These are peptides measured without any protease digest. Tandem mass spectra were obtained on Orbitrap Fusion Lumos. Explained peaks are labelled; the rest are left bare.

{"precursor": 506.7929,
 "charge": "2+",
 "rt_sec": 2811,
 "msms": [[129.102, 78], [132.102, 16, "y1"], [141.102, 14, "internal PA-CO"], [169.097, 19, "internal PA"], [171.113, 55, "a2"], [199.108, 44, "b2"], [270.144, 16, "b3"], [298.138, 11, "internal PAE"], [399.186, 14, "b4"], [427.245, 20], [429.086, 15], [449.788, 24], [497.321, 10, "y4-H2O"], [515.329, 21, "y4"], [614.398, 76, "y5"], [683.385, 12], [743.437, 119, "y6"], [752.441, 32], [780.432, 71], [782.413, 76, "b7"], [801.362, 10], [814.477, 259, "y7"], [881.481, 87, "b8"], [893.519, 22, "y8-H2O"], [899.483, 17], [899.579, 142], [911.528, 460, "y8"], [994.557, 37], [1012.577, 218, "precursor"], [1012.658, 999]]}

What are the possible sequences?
{"TPAEVRQVL": "99%"}

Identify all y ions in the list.
y1, y4, y5, y6, y7 and y8.

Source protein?
Conserved oligomeric Golgi complex subunit 4 (COG4, Q9H9E3), residues 761 to 769.